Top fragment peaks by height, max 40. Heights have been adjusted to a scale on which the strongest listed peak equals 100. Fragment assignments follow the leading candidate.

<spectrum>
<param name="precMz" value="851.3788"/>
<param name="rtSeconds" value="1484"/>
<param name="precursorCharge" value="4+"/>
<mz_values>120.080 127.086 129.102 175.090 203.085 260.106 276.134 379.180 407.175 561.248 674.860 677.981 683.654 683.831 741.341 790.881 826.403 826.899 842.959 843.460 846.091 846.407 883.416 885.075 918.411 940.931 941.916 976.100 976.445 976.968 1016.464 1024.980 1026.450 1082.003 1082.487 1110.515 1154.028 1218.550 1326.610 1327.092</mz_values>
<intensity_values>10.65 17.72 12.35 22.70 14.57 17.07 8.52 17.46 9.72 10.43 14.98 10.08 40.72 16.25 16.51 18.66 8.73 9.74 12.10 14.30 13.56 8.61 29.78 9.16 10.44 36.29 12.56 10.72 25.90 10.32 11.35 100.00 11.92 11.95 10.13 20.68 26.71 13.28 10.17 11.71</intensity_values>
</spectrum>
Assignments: 120.080: F immonium; 129.102: y1-H2O; 175.090: a2; 203.085: b2; 260.106: b3; 276.134: GFA internal; 379.180: a4; 407.175: b4; 561.248: b6-H2O; 683.654: y20+++; 683.831: y13++; 741.341: y14++; 790.881: y15++; 826.403: y16++; 826.899: y16++ isotope; 883.416: y17++; 918.411: y27+++; 940.931: y18++; 976.445: y19++; 1016.464: y20-NH3++; 1024.980: y20++; 1082.003: y21++; 1110.515: y22++; 1154.028: y23++; 1218.550: y24++
Plausible peptides:
- AMGFATATSEESGNPADNAVDGDKSTRWCAASGK 0.90
Theoretical neutral mass: 3401.4888 Da | Precursor error: -0.8 ppm | Share of listed intensity explained: 75% | Backbone bonds with an ion: 16 of 33 | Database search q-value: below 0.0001 | Stretches of unproven order: A1-M2, A5-A7, T8-E10, G22-K34

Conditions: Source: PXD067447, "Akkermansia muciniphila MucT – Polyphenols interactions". The sample was obtained from Akkermansia muciniphila ATCC BAA-835. Conditions of this sample: strain: MucT (ATCC BAA-835); material: cells; medium: basal medium; treatment: vehicle control; time: 21 h. The digestion used trypsin. The peptide ions were fragmented by HCD; the mass spectrometer was Orbitrap Exploris 480.